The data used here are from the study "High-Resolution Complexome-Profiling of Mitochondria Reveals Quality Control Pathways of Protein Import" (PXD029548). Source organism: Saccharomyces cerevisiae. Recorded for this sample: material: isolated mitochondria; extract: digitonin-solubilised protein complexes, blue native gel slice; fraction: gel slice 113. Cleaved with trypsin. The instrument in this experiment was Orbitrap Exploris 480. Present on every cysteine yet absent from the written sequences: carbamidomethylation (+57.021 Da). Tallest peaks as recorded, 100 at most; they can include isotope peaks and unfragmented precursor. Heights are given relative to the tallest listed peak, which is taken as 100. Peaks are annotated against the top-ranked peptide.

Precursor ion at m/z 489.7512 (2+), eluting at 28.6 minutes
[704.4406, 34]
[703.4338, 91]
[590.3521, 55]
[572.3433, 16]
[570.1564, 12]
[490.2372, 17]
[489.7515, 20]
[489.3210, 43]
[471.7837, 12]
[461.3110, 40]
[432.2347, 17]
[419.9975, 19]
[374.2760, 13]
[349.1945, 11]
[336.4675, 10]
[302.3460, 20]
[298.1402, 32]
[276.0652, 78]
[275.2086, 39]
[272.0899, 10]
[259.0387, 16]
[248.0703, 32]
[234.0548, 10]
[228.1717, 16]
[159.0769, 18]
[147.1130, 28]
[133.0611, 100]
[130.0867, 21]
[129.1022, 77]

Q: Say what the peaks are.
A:
* 703.4338 = y6
* 276.0652 = b2
* 129.1022 = y1-H2O
* 590.3521 = y5
* 461.3110 = y4
* 275.2086 = y2
* 704.4406 = y6 isotope
* 248.0703 = a2
* 147.1130 = y1
* 130.0867 = y1-NH3
* 489.7515 = parent++
* 432.2347 = y7++
* 228.1717 = int VK
* 572.3433 = y5-H2O
* 374.2760 = y3

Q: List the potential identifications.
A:
1. DCLESVKK	99%

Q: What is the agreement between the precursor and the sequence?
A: Using the theoretical m/z of 489.7499, one obtains an error of +2.7 ppm.

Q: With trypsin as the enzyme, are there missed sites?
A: The number of missed sites is 1: after K7.

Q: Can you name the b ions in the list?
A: b2.

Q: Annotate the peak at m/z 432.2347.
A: The peak at m/z 432.2347 comes from y7++, that is, the last 7 residues (CLESVKK), charge 2+.